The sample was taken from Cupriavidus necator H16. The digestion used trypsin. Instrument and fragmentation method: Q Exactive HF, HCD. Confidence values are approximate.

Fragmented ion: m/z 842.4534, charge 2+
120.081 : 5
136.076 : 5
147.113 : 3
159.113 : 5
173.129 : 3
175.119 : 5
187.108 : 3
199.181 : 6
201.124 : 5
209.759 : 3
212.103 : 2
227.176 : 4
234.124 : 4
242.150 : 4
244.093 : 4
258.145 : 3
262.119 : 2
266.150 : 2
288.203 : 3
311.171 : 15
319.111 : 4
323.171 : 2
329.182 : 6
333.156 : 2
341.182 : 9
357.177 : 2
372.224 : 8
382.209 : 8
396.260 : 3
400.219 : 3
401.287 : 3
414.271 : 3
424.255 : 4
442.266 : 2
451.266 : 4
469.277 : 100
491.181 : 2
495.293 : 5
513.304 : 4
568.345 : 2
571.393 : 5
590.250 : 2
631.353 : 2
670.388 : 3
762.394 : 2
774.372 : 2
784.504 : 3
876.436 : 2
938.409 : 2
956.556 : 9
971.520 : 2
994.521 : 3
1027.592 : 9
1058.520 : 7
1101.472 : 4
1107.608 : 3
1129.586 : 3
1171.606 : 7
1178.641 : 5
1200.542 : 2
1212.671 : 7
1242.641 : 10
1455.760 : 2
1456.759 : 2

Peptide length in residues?
Length: 16 residues.

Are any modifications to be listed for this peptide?
Yes, this peptide carries oxidation on M10.

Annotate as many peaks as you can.
147.113 y1+
372.224 y3+
469.277 y4+
568.345 y5+
1058.520 y9+
1171.606 y10+
1242.641 y11+
242.150 b3+
329.182 b4+
442.266 b5+
513.304 b6+
258.145 y2-NH3+
451.266 y4-H2O+
994.521 y9-CH4SO+
1107.608 y10-CH4SO+
1178.641 y11-CH4SO+
311.171 b4-H2O+
424.255 b5-H2O+
495.293 b6-H2O+
414.271 a5+
173.129 internal IS-CO
201.124 internal IS
323.171 internal PPQ
491.181 internal IDDM[Oxidation]

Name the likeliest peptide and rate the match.
AGISIAIDDM[Oxidation]LVPPQK (very strong)

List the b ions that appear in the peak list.
b3, b4, b5 and b6.

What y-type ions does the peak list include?
y1, y3, y4, y5, y9, y10 and y11.

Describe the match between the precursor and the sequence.
The theoretical m/z is 842.4529, which gives an error of +0.6 ppm.